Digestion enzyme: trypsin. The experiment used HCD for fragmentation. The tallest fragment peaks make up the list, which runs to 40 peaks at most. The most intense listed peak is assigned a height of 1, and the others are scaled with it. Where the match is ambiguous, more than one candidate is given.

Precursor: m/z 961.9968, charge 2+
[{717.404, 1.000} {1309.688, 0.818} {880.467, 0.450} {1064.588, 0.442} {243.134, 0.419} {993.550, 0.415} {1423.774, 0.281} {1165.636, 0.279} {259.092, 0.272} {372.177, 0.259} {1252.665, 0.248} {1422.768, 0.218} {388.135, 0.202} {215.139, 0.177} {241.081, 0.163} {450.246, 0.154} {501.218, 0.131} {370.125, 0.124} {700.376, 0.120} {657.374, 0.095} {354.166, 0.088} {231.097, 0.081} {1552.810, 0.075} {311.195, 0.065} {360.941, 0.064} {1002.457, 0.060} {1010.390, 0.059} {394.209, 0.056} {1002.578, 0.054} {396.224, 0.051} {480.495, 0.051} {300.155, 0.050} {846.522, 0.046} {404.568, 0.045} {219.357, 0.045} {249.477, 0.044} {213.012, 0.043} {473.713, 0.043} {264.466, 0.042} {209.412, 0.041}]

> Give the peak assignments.
  215.139 a2
  231.097 int. EE-28
  241.081 int. EE-18
  243.134 b2
  259.092 int. EE
  300.155 int. ELG
  354.166 b3-18
  370.125 int. EEE-18
  372.177 b3
  388.135 int. EEE
  396.224 int. PGIGA
  450.246 y4
  501.218 b4
  700.376 y7-17
  717.404 y7
  880.467 y8
  993.550 y9
  1064.588 y10
  1165.636 y11
  1252.665 y12
  1309.688 y13
  1422.768 y14
  1423.774 y14+i

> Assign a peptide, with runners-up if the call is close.
IEEELGSTALYPGIGAFR 99%